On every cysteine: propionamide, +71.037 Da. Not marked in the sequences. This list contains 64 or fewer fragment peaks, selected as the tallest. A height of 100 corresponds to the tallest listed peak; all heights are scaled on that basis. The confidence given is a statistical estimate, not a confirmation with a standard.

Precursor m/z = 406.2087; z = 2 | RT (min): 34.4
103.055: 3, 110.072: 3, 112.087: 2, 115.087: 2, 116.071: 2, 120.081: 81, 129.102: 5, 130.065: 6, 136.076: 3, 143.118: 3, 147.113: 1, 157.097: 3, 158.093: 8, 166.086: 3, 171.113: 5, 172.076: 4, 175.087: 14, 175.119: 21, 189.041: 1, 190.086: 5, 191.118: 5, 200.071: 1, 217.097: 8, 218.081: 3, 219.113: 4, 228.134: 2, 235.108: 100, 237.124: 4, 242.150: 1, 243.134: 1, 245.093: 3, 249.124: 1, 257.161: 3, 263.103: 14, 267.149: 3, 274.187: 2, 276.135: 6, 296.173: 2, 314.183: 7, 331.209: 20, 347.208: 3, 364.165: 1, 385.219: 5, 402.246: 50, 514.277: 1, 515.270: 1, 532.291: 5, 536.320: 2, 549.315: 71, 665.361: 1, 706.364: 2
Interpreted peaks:
* 175.119 = y1 +R
* 274.187 = y2 +V
* 331.209 = y3 +G
* 402.246 = y4 +A
* 549.315 = y5 +F
* 263.103 = b2 +DF
* 158.093 = y1-NH3
* 257.161 = y2-NH3
* 314.183 = y3-NH3
* 385.219 = y4-NH3
* 532.291 = y5-NH3
* 245.093 = b2-H2O
* 235.108 = a2
* 129.102 = GV-CO internal
* 157.097 = GV internal
* 191.118 = FA-CO internal
* 219.113 = FA internal
* 228.134 = AGV internal
* 276.135 = FAG internal
* 112.087 = imm(R-NH3)
* 120.081 = imm(F)
Call: DFFAGVR
ID confidence: 0.99
Also possible: -
Modifications: none
Chemical formula: C38H54N10O10
Monoisotopic mass: 810.4024 Da
Neutral mass: 810.403 Da
Order taken from the database: D1-F2

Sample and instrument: The enzyme used for digestion was trypsin. Acquisition instrument: Q Exactive.